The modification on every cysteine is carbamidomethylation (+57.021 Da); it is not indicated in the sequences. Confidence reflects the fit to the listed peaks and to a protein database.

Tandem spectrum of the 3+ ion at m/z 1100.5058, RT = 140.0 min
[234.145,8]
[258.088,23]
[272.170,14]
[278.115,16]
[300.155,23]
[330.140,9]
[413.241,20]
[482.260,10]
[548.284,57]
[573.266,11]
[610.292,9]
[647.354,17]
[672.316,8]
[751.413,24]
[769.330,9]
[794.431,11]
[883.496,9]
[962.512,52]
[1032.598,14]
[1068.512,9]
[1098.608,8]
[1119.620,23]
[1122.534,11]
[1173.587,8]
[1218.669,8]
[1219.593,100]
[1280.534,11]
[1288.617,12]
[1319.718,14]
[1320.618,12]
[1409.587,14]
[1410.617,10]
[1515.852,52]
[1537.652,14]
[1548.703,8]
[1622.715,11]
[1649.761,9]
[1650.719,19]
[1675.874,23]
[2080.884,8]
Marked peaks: 258.088 (int. PC), 278.115 (b_2), 330.140 (int. TNN), 548.284 (y_4), 610.292 (y_10++), 647.354 (y_5), 672.316 (int. PCPAFV), 769.330 (b_13++), 794.431 (y_6), 962.512 (y_8), 1122.534 (y_9), 1219.593 (y_10), 1280.534 (b_11), 1320.618 (y_11), 1409.587 (b_12), 1537.652 (b_13), 1548.703 (y_13), 1649.761 (y_14), 1650.719 (b_14), 2080.884 (b_18)
Top candidate: YNADSETDREVEQITNNTPCPAFVPFER (confidence 90%)
Monoisotopic mass: 3298.4837 Da
Intensity explained: 57%
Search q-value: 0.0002
Observed mass: 3298.496 Da

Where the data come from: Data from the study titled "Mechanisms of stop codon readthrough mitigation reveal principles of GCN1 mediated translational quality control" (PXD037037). The study covers Caenorhabditis elegans and Homo sapiens. Digestion: trypsin. Instrument: Q Exactive HF (fragmentation by HCD).